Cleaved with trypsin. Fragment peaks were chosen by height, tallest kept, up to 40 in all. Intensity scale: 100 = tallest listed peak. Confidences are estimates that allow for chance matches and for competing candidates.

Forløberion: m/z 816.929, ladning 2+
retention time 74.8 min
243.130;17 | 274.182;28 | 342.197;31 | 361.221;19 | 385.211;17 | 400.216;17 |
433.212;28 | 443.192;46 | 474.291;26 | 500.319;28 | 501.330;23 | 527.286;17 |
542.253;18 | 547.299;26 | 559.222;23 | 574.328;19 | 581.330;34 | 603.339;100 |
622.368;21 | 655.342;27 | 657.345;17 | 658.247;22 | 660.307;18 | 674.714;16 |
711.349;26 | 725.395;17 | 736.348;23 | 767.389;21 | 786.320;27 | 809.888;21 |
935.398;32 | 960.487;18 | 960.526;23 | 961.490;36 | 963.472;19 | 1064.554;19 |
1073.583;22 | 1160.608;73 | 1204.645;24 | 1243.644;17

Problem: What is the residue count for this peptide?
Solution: 14 residues long.

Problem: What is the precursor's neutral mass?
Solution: That works out to 1631.843 Da: (m/z − 1.00728) × 2.

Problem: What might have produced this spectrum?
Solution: VLEMSIDELELSVR
Confidence: very strong, 99%
Lower-ranked matches: n/a

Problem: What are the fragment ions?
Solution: 274.182 [y2] | 342.197 [b3] | 361.221 [y3] | 474.291 [y4] | 542.253 [b5-18] | 603.339 [y5] | 655.342 [b6-18] | 767.389 [y13^2+] | 960.487 [y8] | 1073.583 [y9] | 1160.608 [y10]

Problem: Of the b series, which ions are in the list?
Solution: b3.